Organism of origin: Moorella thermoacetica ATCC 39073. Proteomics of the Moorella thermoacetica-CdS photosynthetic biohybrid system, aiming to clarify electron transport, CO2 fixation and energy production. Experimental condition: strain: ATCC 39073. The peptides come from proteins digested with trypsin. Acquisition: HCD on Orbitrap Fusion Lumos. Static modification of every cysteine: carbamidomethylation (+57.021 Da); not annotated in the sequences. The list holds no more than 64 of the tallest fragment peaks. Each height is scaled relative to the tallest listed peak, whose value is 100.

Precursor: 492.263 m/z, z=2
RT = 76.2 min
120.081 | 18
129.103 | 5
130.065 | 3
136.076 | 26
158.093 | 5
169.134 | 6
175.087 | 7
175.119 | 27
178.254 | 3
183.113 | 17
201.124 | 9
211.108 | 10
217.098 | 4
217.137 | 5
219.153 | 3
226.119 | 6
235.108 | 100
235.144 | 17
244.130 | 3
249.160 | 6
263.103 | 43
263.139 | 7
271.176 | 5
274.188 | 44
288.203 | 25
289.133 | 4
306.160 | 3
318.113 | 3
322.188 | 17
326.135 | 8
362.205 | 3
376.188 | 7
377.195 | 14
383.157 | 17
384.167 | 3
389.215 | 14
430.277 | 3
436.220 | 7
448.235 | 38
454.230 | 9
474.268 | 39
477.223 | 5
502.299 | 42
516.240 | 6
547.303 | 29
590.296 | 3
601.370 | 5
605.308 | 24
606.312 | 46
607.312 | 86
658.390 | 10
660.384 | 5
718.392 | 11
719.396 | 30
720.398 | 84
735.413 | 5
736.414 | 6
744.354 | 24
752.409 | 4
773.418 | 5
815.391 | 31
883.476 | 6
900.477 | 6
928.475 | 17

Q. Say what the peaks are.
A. y1 175.119, y2 274.188, y3 389.215, y4 502.299, y5 601.370, y6 658.390, y7 773.418, b2 211.108, b3 326.135, b4 383.157, y1-NH3 158.093, a2 183.113

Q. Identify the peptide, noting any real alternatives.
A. [-17.0265]-QVDGVLDVR [firm]
Looks chimeric with: TREEIDALVAAMR, charge 3, m/z 492.26; its peaks: y2 306.160, y3 377.195, y4 448.235, b4 516.240, y5 547.303, y6 660.384, b6 744.354, b7 815.391, b8 928.475